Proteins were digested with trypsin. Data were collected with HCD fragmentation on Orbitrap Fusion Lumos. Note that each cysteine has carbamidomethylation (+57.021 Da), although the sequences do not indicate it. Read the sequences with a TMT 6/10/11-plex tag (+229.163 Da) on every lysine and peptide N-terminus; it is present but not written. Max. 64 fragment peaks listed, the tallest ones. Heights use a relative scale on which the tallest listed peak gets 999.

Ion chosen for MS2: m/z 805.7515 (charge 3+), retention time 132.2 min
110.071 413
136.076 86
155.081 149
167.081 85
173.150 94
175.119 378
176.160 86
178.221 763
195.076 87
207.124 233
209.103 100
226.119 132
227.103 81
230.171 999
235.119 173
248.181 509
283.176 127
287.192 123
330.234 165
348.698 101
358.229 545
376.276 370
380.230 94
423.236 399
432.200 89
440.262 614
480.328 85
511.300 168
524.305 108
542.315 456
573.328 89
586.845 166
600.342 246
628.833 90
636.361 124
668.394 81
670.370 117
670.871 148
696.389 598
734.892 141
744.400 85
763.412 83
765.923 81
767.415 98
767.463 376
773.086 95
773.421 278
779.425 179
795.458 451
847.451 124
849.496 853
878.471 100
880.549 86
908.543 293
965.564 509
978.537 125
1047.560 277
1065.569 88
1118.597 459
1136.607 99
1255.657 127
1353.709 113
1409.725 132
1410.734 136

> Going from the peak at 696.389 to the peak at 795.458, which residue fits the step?
The gap equals 99.069 and corresponds to valine (V), which has a residue mass of 99.068.

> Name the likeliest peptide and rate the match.
GAPSPGVLGPHAS[Phospho]EPQLAPPAR [99%]

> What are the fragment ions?
- 175.12: y_1+
- 440.26: y_4+
- 511.30: y_5+
- 849.50: y_8+
- 978.54: y_9+
- 287.19: b_1+
- 358.23: b_2+
- 542.32: b_4+
- 696.39: b_6+
- 795.46: b_7+
- 908.54: b_8+
- 965.56: b_9+
- 600.34: b_11++
- 423.24: y_4-NH3+
- 1047.56: y_10-H3PO4+
- 1118.60: y_11-H3PO4+
- 1255.66: y_12-H3PO4+
- 1409.73: y_14-H3PO4+
- 524.31: b_4-H2O+
- 670.37: b_13-H3PO4++
- 734.89: b_14-H3PO4++
- 847.45: b_16-H3PO4++
- 330.23: a_2+
- 668.39: a_6+
- 767.46: a_7+
- 880.55: a_8+
- 773.09: precursor-H3PO4+++
- 155.08: int(PG)
- 207.12: int(PH-CO)
- 209.10: int(HA)
- 226.12: int(PQ)
- 227.10: int(EP)
- 235.12: int(PH)
- 110.07: immonium H
- 230.17: whole tag
- 670.87: b_13-H3PO4++ 13C
- 1410.73: y_14-H3PO4+ 13C

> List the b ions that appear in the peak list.
b1, b2, b4, b6, b7, b8, b9 and b11.

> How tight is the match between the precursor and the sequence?
The computed m/z is 805.7510; the error is therefore +0.7 ppm.

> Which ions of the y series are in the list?
y1, y4, y5, y8 and y9.